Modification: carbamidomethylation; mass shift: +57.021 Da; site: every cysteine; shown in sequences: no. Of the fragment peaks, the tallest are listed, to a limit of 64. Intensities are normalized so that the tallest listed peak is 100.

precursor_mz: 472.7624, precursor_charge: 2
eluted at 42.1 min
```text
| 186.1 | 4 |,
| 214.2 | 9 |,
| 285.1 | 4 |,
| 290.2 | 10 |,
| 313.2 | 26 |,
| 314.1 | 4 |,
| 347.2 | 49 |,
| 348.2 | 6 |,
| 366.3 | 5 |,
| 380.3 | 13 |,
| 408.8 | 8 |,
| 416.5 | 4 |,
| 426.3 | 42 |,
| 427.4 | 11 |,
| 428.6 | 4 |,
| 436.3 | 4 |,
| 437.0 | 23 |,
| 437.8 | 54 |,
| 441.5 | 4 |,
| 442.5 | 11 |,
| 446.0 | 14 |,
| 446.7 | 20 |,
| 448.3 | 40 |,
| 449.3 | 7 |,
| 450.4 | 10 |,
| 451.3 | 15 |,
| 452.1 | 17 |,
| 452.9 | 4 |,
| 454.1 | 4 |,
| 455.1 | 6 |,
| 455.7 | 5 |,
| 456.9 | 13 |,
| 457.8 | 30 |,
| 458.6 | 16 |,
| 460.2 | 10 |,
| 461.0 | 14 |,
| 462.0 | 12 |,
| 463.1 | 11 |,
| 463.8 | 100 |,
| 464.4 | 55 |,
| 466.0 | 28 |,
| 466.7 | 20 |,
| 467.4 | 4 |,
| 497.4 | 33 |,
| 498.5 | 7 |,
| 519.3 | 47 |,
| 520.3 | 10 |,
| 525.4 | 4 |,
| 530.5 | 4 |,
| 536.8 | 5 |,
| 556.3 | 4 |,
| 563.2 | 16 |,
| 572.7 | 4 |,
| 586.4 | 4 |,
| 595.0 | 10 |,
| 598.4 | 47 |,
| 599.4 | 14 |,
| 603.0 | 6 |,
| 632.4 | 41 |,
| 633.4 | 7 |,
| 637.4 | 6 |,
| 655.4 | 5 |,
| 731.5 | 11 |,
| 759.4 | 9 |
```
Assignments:
- y2 +DR, 290.2
- y3 +G, 347.2
- y4 +T, 448.3
- y5 +A, 519.3
- y6 +I, 632.4
- y7 +V, 731.5
- y7++, 366.3
- b2 +(carb)-GI, 214.2
- b3 +V, 313.2
- b4 +I, 426.3
- b5 +A, 497.4
- b6 +T, 598.4
- b7 +G, 655.4
- b7-H2O, 637.4
- a2, 186.1
- precursor-H2O++, 463.8
- b4 isotope, 427.4
- y4 isotope, 449.3
- b5 isotope, 498.5
- y5 isotope, 520.3
- b6 isotope, 599.4
- y6 isotope, 633.4
Top hit: (carb)-GIVIATGDR (confidence 90%)
Modifications: carbamylation on the N-terminus
Backbone bonds with an ion: 6 of 8
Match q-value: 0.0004
Organism: Mus musculus
Order not fixed by the main ion series: G1-I2, D8-R9

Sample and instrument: The sample was prepared from Mus musculus. The proteins were cleaved with trypsin. The spectra come from Orbitrap Fusion ETD, and fragmentation was by CID. Fragment tolerance: 0.5 m/z.